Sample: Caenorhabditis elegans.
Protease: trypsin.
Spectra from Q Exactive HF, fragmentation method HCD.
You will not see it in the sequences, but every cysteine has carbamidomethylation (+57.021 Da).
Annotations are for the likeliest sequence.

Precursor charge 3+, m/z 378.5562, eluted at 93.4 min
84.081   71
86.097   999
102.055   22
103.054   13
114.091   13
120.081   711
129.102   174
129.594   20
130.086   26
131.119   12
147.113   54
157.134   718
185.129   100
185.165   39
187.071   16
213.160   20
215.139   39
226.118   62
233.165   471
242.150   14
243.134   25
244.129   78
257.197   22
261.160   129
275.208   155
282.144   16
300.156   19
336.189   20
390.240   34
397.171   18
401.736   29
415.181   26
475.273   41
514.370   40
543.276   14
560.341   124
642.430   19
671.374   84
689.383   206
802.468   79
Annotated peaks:
147.113	y1
275.208	y2
390.240	y3
560.341	y5
689.383	y6
802.468	y7
401.736	y7++
475.273	y8++
185.129	b2
129.102	y1-H2O
130.086	y1-NH3
257.197	y2-H2O
129.594	y2-NH3++
671.374	y6-H2O
336.189	y6-H2O++
157.134	a2
187.071	EG internal
215.139	LE-CO internal
233.165	IF-CO internal
243.134	LE internal
244.129	DK internal
261.160	IF internal
282.144	LEG-H2O internal
300.156	LEG internal
415.181	EGLD internal
84.081	imm(K-NH3)
86.097	imm(L/I)
102.055	imm(E)
120.081	imm(F)
Best match: AIFLEGLDKK
Confidence: very high
Other possibilities: n/a
Modified residues: none
Elemental formula: C53H88N12O15
Calculated mass: 1132.6492 Da
Share of listed intensity explained: 94%
Backbone bonds with an ion: 7 of 9
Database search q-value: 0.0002
Measured neutral mass: 1132.647 Da
Residues whose order the peaks leave open: A1-I2, G6-L7